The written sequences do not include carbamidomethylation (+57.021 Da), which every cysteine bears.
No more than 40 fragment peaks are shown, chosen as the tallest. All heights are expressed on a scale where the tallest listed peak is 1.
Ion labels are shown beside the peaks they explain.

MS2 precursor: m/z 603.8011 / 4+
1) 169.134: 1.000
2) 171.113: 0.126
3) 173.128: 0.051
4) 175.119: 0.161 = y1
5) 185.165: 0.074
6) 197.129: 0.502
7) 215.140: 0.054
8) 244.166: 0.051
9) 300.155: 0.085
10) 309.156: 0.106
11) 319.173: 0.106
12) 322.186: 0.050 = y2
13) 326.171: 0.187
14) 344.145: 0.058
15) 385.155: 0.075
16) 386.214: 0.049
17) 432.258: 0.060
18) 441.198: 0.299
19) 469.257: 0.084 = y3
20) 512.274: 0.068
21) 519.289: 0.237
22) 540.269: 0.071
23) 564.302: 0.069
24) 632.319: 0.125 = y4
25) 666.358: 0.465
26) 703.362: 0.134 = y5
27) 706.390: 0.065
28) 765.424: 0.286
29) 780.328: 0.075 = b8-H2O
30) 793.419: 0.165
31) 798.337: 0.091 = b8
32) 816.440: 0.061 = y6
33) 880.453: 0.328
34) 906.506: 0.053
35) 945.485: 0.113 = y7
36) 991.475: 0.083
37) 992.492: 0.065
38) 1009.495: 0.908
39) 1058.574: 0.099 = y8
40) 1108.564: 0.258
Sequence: NTVHGSDSLEN[Deamidated]AKIEIAYFFR (75%)

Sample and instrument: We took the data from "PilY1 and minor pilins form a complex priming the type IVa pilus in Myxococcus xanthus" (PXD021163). The sample was taken from Myxococcus xanthus DK 1622. Experimental condition: strain: DK1622 derivative. The digest was prepared with trypsin. Instrument: Q Exactive.